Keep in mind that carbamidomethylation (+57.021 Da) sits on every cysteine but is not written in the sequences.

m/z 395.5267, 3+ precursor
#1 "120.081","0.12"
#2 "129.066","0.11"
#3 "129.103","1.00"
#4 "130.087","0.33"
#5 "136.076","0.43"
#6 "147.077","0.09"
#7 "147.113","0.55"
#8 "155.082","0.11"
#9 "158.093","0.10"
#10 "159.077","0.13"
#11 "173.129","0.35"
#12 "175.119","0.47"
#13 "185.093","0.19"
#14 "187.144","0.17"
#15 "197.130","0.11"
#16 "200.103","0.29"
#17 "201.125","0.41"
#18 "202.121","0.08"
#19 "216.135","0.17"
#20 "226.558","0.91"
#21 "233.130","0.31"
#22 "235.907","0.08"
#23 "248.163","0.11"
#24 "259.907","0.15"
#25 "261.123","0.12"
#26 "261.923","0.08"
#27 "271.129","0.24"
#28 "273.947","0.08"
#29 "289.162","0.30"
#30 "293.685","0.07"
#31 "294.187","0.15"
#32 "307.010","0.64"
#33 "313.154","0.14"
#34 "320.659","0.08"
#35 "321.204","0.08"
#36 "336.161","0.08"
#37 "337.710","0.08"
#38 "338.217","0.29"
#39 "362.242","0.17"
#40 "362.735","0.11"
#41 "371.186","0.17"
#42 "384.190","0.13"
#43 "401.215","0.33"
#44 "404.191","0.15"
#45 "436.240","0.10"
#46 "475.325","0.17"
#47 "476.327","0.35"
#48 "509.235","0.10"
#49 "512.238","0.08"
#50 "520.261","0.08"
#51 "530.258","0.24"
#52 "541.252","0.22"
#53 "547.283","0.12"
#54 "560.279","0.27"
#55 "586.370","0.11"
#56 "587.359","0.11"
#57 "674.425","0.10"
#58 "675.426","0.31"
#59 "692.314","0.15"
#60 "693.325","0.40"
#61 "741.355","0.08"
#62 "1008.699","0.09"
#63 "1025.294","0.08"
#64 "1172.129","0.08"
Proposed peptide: QDSLTVHDNR
Reliability: 90%
Could also be: none in contention
Elemental formula: C47H77N17O19
Precursor mass error: +0.1 ppm
Matched intensity: 13%
Measured neutral mass: 1183.558 Da
Order taken from the database: Q1-L4
Annotated peaks: 175.119 = y1 | 289.162 = y2 | 404.191 = y3 | 541.252 = y4 | 271.129 = y4²⁺ | 320.659 = y5²⁺ | 741.355 = y6 | 371.186 = y6²⁺ | 158.093 = y1-NH3

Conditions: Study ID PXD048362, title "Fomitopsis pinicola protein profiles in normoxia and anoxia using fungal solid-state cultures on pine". Source organism: Fomitopsis pinicola. The proteins were cleaved with trypsin. Instrument for these spectra: Orbitrap Exploris 480.